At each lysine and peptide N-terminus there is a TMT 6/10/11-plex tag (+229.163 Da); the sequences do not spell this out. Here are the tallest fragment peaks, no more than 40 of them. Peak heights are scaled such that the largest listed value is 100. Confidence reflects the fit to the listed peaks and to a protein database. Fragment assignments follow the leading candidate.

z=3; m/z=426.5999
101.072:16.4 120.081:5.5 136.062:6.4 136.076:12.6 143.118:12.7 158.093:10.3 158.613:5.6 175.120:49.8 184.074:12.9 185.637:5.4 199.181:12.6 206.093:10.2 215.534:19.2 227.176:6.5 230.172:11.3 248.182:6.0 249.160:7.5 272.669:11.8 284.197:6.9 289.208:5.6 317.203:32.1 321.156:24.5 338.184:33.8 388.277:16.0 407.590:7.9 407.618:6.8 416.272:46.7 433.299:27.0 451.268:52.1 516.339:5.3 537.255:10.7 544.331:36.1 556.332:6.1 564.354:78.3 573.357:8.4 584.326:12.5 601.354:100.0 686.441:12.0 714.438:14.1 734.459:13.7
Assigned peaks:
y1 +R 175.120
y2 +Y 338.184
y3 +I 451.268
y4 +I 564.354
y6 +GI 734.459
b1 +S 317.203
b2 +V 416.272
b3 +Q 544.331
b4 +G 601.354
b5 +I 714.438
y1-NH3 158.093
y2-NH3 321.156
b4-NH3 584.326
a1 289.208
a2 388.277
a3 516.339
a4 573.357
a5 686.441
internal II-CO 199.181
internal II 227.176
internal GII 284.197
imm(Q) 101.072
imm(Y) 136.076
tag ion 230.172
Possible peptides:
1) SVQGIIIYR (prob. 0.99)
Mods: only the fixed ones; Formula: C56[13C]4H101N14[15N]O15; Precursor error: +5.7 ppm; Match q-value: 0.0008; Measured neutral mass: 1276.778 Da; Specificity: one end was not made by the enzyme

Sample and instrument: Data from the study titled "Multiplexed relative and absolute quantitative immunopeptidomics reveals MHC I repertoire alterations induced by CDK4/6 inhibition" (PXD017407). Taxon: Homo sapiens. The digesting enzyme was trypsin. The fragmentation method was HCD, and the measurements were made on Q Exactive HF.